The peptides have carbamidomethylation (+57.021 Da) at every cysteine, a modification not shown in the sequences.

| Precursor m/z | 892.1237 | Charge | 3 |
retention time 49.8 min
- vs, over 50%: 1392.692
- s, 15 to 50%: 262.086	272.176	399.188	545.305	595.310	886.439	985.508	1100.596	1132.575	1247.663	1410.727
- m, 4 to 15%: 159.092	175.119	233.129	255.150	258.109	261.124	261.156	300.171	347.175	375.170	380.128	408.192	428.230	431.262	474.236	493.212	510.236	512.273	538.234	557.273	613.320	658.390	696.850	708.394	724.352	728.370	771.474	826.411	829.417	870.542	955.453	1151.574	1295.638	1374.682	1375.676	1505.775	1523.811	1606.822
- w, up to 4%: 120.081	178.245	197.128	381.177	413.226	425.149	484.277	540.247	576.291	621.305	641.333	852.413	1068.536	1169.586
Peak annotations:
- 1392.692: y12
- 886.439: y8
- 272.176: a2
- 985.508: y9
- 399.188: int(EPTA)
- 1132.575: y10
- 261.124: int(PY)
- 696.850: y12(2+)
- 233.129: int(PY-CO)
- 408.192: int(PYF)
- 300.171: b2
- 428.230: b3
- 258.109: int(QE)
- 1295.638: y11
- 1606.822: y14
- 613.320: int(PTAEIT)
- 955.453: b8
- 159.092: imm W
- 728.370: y6
- 829.417: y7
- 557.273: b4
- 1151.574: b10-H2O
- 1505.775: y13
- 512.273: int(PTAEI)
- 1375.676: y12-NH3
- 175.119: y1
- 826.411: b7
- 1374.682: y12-H2O
- 413.226: y3
- 1169.586: b10
- 1068.536: b9
- 641.333: y5
- 120.081: imm F
- 540.247: b4-NH3
Sequences that fit:
1. WLQEPTAEITIPYFVGTSEVTHR | 99%
Modified residues: none
Molecular formula: C123H184N30O37
Calculated monoisotopic mass: 2673.3439 Da
Intensity explained: 62%
Bonds covered: 17 of 22
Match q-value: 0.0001
Precursor neutral mass: 2673.349 Da
Residues the ladder does not order: W1-L2, P5-A7, E19-V20, T21-H22
Likely interfering peptide: GGM[+15.9949]LYFDDVLINGLNK (2+, m/z 892.95): y2 261.156, b3 262.086, b4 375.170, y4 431.262, b5 538.234, y5 545.305, y6 658.390, y7 771.474, y8 870.542, y10 1100.596, y11 1247.663, y12 1410.727, y13 1523.811

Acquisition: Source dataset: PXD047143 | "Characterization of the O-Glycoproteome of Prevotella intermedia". Source organism: Prevotella intermedia ATCC 25611 = DSM 20706. Protease for the digest: trypsin. Acquired on Orbitrap Fusion Lumos.